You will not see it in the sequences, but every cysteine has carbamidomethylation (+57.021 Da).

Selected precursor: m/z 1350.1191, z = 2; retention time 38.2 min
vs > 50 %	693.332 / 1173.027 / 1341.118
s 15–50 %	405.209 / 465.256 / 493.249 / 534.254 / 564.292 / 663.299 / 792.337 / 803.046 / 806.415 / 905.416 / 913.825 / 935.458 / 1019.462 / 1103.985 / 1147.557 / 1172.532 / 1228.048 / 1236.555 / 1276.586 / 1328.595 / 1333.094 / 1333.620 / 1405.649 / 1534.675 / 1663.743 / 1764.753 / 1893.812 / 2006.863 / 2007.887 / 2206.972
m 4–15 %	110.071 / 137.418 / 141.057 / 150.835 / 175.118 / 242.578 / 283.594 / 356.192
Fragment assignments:
ion	m/z
y1	175.118
y3	405.209
y4	534.254
y5	663.299
y6	792.337
y7	905.416
y8	1019.462
y9	1147.557
y10	1276.586
y11	1405.649
y12	1534.675
y13	1663.743
y14	1764.753
y15	1893.812
y18	2206.972
y18^2+	1103.985
y19^2+	1172.532
y20^2+	1236.555
b3	356.192
b4	493.249
b5	564.292
b6	693.332
b7	806.415
b8	935.458
y20-NH3^2+	1228.048
a4	465.256
prec-H2O^2+	1341.118
imm H	110.071
Assignment: LNQHAELETEEEEKNLEEQ(deam)TER
P(correct): 0.99
Modified residues: deamidation on Q19
Formula: C110H175N31O48
Mass error: +1.1 ppm
Explained intensity: 76%
Protein: G protein-activated inward rectifier potassium channel 2 (KCNJ6, P48051)
Location: 389-410
Protein's organism: Homo sapiens
Precursor neutral mass: 2698.224 Da
Residues whose order the peaks leave open: L1-N2, T20-E21

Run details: The biological source of the sample is Homo sapiens. The protease used was trypsin. Spectra were acquired by HCD fragmentation.